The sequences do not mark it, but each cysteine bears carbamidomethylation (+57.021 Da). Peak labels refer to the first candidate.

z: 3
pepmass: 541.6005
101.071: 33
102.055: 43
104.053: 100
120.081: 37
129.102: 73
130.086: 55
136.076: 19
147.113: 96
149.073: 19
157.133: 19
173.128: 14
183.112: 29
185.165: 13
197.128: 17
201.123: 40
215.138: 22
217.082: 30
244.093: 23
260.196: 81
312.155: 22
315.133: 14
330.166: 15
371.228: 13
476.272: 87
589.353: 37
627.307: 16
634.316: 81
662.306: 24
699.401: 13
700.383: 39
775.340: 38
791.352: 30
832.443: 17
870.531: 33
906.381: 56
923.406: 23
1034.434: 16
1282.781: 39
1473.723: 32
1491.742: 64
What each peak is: [(101.071, "imm(Q)"), (102.055, "imm(E)"), (104.053, "imm(M)"), (129.102, "y(1)-H2O"), (130.086, "y(1)-NH3"), (147.113, "y(1)"), (173.128, "internal LS-CO"), (183.112, "internal LS-H2O"), (197.128, "internal TL-H2O"), (201.123, "internal LS"), (215.138, "internal TL"), (217.082, "internal SE"), (244.093, "internal DQ"), (260.196, "y(2)"), (312.155, "internal LSE-H2O"), (330.166, "internal LSE"), (371.228, "y(3)-H2O"), (476.272, "y(4)"), (589.353, "y(5)"), (634.316, "a(5)"), (662.306, "b(5)"), (699.401, "y(6)-H2O"), (700.383, "y(6)-NH3"), (791.352, "b(6)"), (832.443, "y(7)"), (906.381, "b(7)"), (1034.434, "b(8)"), (1473.723, "y(12)-H2O"), (1491.742, "y(12)")]
Proposed sequence: MCRTLEDQLSEIK [99%]
Molecular formula: C66H115N19O24S2
Intensity explained: 82%
Cleavages seen: 8 of 12
Observed mass: 1621.780 Da
Order not shown by the fragments: C2-L5, S10-E11

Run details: The analysed material came from Danio rerio. Sample details: material: larval heads. Proteins were digested with trypsin. The mass spectrometer used for acquisition was Q Exactive. The peak lists were processed by MaxQuant, which moves fragments of known charge to their 1+ m/z.